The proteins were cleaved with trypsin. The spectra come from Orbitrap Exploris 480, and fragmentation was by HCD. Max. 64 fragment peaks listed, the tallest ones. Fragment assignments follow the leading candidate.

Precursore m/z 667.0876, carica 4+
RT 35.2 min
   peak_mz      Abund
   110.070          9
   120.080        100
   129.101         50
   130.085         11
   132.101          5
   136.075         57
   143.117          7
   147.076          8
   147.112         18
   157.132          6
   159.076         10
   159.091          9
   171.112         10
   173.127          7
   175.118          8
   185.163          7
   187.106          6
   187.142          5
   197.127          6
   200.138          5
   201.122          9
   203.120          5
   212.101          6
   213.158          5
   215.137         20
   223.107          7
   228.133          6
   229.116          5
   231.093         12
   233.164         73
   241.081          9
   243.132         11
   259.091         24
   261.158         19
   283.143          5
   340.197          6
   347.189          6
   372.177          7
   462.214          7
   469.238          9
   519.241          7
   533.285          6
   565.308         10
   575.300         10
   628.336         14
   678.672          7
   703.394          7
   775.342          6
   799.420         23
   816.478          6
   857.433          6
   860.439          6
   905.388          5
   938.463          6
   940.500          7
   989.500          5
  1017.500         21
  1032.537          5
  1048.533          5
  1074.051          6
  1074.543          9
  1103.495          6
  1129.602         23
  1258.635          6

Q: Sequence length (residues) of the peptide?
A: Residue count: 23.

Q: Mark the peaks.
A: {"147.112": "y1 +K", "347.189": "y3 +AE", "462.214": "y4 +D", "575.300": "y5 +I", "703.394": "y6 +K", "816.478": "y7 +I", "1129.602": "y10 +PSE", "565.308": "y10^2", "1258.635": "y11 +E", "799.420": "y14^2 +PNK", "533.285": "y14^3", "938.463": "y16^2 +YD", "1017.500": "y18^2 +GT", "678.672": "y18^3", "1074.051": "y19^2 +I", "261.158": "b2 +FI", "519.241": "b4 +EE", "129.101": "y1-H2O", "130.085": "y1-NH3", "233.164": "a2", "143.117": "internal IG-CO", "159.076": "internal GT", "171.112": "internal IG", "201.122": "internal ID-CO", "212.101": "internal PN", "215.137": "internal IE-CO", "229.116": "internal ID", "241.081": "internal EE-H2O", "243.132": "internal IE", "259.091": "internal EE", "340.197": "internal PNK", "372.177": "internal IEE", "469.238": "internal PNKE", "120.080": "Imm-F", "136.075": "Imm-Y"}

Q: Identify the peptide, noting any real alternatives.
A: FIEEIGTYDPNKEPSEIKIDAEK - 99%

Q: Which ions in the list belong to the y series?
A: y1, y3, y4, y5, y6, y7, y10, y11, y14, y16, y18 and y19.

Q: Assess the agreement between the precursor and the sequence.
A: +1.6 ppm, based on a calculated m/z of 667.0865.